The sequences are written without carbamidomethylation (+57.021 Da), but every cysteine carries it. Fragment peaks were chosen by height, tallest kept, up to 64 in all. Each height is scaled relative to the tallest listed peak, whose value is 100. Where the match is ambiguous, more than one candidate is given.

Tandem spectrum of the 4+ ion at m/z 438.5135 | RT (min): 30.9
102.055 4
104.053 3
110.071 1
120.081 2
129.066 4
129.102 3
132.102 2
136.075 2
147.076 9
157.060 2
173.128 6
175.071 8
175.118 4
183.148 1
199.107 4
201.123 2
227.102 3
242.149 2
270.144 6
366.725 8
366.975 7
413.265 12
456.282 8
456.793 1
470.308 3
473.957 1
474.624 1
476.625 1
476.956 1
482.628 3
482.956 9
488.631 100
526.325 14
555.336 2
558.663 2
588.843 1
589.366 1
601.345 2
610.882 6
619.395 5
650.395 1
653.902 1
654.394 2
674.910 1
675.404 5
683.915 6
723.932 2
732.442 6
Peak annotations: y1 = 175.118, y11++ = 619.395, y11+++ = 413.265, y12++ = 683.915, y12+++ = 456.282, y13++ = 732.442, y13+++ = 488.631, y13++++ = 366.725, y14+++ = 526.325, y15+++ = 555.336, b2 = 175.071, y11-NH3++ = 610.882, y12-H2O++ = 674.910, y12-NH3++ = 675.404, y13-NH3++ = 723.932, b2-H2O = 157.060, b3-H2O = 270.144, a2 = 147.076, internal SL-CO = 173.128, internal PE-CO = 199.107, internal SL = 201.123, internal PE = 227.102, internal TVLR = 470.308, imm E = 102.055, y13++++ iso1 = 366.975
Proposed sequence: SSLPEGIRPGTVLRIR [90%]
Monoisotopic mass: 1750.0214 Da | Taxon: Homo sapiens | Observed mass: 1750.025 Da

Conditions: Sample species: Homo sapiens. Peptides were produced with trypsin as the protease. Tandem mass spectra were obtained by HCD.